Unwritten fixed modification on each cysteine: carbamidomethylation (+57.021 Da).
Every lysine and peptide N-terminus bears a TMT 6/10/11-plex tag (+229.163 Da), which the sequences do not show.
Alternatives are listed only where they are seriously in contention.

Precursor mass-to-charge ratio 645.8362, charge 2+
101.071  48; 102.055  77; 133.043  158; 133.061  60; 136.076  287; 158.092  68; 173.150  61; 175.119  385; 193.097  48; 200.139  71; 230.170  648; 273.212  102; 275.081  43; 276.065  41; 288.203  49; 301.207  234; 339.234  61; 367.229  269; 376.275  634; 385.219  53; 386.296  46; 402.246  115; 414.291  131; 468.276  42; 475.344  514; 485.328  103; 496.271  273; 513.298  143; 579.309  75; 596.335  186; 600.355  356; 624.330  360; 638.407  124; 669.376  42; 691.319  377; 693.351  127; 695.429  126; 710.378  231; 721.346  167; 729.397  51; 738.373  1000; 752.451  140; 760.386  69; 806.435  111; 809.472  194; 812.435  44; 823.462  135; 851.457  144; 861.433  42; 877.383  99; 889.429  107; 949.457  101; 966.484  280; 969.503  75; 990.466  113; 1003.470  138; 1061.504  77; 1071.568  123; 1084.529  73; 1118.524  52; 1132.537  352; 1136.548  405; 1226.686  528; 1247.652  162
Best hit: AIADCENIR 99%
Modified residues: only the fixed ones; Monoisotopic mass: 1289.6601 Da; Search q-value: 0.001; Organism: Homo sapiens; Neutral mass: 1289.658 Da; Order taken from the database: none
Peak assignments:
101.071  48 unassigned; 102.055  77 E immonium; 133.043  158 C(cam) immonium; 133.061  60 unassigned; 136.076  287 unassigned; 158.092  68 y1-NH3; 173.150  61 unassigned; 175.119  385 y1; 193.097  48 unassigned; 200.139  71 unassigned; 230.170  648 cleaved tag; 273.212  102 a1; 275.081  43 unassigned; 276.065  41 unassigned; 288.203  49 y2; 301.207  234 b1; 339.234  61 unassigned; 367.229  269 unassigned; 376.275  634 unassigned; 385.219  53 y3-NH3; 386.296  46 a2; 402.246  115 y3; 414.291  131 b2; 468.276  42 unassigned; 475.344  514 unassigned; 485.328  103 b3; 496.271  273 unassigned; 513.298  143 unassigned; 579.309  75 unassigned; 596.335  186 unassigned; 600.355  356 b4; 624.330  360 unassigned; 638.407  124 unassigned; 669.376  42 unassigned; 691.319  377 y5; 693.351  127 unassigned; 695.429  126 unassigned; 710.378  231 unassigned; 721.346  167 unassigned; 729.397  51 unassigned; 738.373  1000 unassigned; 752.451  140 unassigned; 760.386  69 b5; 806.435  111 unassigned; 809.472  194 unassigned; 812.435  44 unassigned; 823.462  135 unassigned; 851.457  144 unassigned; 861.433  42 a6; 877.383  99 y7; 889.429  107 b6; 949.457  101 unassigned; 966.484  280 unassigned; 969.503  75 unassigned; 990.466  113 y8; 1003.470  138 b7; 1061.504  77 unassigned; 1071.568  123 unassigned; 1084.529  73 unassigned; 1118.524  52 unassigned; 1132.537  352 unassigned; 1136.548  405 unassigned; 1226.686  528 unassigned; 1247.652  162 unassigned

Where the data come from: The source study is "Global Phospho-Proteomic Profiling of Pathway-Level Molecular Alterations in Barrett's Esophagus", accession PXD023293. Origin (species): Homo sapiens. Experimental condition: material: esophageal biopsy; multiplexed: Barrett's esophagus, paired adjacent normal and non-Barrett's control biopsies. Protease: trypsin. Instrument of acquisition: Q Exactive HF-X. Fragment peaks have been charge-reduced to 1+ wherever their charge could be determined.